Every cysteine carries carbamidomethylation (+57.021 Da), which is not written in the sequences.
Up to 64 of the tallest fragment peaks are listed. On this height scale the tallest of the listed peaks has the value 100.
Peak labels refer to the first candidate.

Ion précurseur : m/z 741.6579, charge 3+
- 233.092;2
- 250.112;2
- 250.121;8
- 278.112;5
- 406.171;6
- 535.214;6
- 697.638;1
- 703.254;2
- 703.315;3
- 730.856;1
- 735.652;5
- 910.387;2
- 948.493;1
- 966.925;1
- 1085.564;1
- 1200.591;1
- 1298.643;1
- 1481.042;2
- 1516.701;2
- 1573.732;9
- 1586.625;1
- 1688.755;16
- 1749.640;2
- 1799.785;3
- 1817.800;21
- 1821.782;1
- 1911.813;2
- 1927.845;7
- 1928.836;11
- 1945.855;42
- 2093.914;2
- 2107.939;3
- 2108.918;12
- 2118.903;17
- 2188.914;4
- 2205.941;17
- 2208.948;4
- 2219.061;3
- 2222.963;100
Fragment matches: y8 (948.493), y9 (1085.564), y10 (1200.591), y13 (1516.701), y14 (1573.732), y15 (1688.755), y16 (1817.800), y17 (1945.855), y18 (2108.918), b2 (278.112), b3 (406.171), b4 (535.214), b15 (1749.640), y16-H2O (1799.785), y17-H2O (1927.845), y17-NH3 (1928.836), a2 (250.121), prec-H2O(3+) (735.652), prec (2222.963)
Candidates:
1. NYQEDGGCVDHEDMVIITK [99%]
Modified residues: only the fixed ones
Theoretical neutral mass: 2221.9620 Da
Precursor error: -4.5 ppm
Share of listed intensity explained: 79%
Backbone bonds with an ion: 10 of 18
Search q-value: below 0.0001
Residues whose order the peaks leave open: G7-V9, E12-V15, I16-K19

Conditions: The sample was sourced from Akkermansia muciniphila ATCC BAA-835. Sample conditions: strain: ATCC BAA-835; treatment: monoculture; medium: BHI base medium; material: cell pellet; time: 24 h. Peptides were generated by digestion with trypsin. Acquisition was done on timsTOF Pro.